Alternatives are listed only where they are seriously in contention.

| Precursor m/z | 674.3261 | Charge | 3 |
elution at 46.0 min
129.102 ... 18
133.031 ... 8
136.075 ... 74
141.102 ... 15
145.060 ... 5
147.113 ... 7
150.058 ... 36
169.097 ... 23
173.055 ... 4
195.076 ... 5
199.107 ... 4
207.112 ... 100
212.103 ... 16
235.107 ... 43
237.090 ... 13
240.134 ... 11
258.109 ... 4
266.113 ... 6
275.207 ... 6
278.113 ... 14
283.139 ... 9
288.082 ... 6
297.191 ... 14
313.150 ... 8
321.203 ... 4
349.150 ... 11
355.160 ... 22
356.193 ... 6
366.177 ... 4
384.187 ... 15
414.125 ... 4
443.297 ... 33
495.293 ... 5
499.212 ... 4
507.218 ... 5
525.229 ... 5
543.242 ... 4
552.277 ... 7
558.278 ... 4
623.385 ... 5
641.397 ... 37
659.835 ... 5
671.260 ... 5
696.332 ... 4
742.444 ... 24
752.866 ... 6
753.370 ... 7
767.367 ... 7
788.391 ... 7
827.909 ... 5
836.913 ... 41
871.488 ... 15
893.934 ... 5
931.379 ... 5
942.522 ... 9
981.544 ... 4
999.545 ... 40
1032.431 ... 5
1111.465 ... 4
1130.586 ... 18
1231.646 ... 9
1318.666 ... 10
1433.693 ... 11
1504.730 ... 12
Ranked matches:
* AYNPAADSTMGAETPTPAKK, 0.99
Modifications: none
Chemical formula: C86H137N23O31S
Calculated monoisotopic mass: 2019.9572 Da
Share of listed intensity explained: 79%
Protein: Nop domain-containing protein (AXG93_3105s1200, A0A176WKQ4)
Position in protein: 532-551
Peaks accounted for: y1 (147.113), y2 (275.207), y4 (443.297), y6 (641.397), y6^2 (321.203), y7 (742.444), y8 (871.488), y9 (942.522), y10 (999.545), y11 (1130.586), y13 (1318.666), y13^2 (659.835), y14 (1433.693), y15 (1504.730), y15^2 (752.866), y16^2 (788.391), y17^2 (836.913), y17^3 (558.278), y18^2 (893.934), b2 (235.107), b3 (349.150), y1-18 (129.102), y6-18 (623.385), y17-18^2 (827.909), a2 (207.112), int. PA-28 (141.102), int. PA (169.097), int. TP (199.107), int. NP (212.103), int. PAA (240.134), int. AAD (258.109), int. YN (278.113), int. NPA (283.139), int. PAK (297.191), int. PAAD (355.160), int. PTPAK (495.293), int. PAADST (543.242), immonium Y (136.075), y15^2+i (753.370)

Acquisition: The sample comes from Marchantia polymorpha. For digestion, trypsin was used. Note that the data were acquired on Orbitrap Exploris 480 with HCD fragmentation.